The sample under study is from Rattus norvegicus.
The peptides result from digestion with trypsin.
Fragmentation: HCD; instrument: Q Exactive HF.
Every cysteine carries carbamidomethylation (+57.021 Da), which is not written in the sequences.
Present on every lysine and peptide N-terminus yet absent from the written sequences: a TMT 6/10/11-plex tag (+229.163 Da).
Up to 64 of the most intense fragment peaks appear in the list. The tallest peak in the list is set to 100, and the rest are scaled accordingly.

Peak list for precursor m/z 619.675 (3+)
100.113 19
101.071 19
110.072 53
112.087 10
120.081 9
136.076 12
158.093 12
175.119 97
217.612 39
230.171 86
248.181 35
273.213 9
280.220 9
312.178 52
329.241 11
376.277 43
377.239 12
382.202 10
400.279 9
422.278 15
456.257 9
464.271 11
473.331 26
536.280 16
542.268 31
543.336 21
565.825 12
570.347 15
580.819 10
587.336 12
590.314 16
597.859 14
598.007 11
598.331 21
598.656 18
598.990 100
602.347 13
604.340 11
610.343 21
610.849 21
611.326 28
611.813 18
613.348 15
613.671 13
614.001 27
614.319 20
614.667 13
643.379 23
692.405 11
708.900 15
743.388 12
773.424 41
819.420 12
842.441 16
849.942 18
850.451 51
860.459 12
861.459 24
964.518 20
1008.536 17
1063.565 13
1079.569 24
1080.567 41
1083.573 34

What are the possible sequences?
KQQLEAEMEHR
Chance of being right: 99%

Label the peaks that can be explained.
y1 (175.119) | y2 (312.178) | b3 2+ (422.278) | b5 2+ (543.336) | b7 2+ (643.379) | b8 2+ (708.900) | b9 2+ (773.424) | y1-NH3 (158.093) | b6-NH3 2+ (570.347) | prec-H2O 3+ (613.671) | prec-NH3 3+ (614.001) | imm. Q (101.071) | imm. H (110.072) | imm. R-NH3 (112.087) | tag ion (230.171)

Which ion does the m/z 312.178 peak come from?
At m/z 312.178 the ion is y2, which denotes the last 2 residues (HR), charge 1+.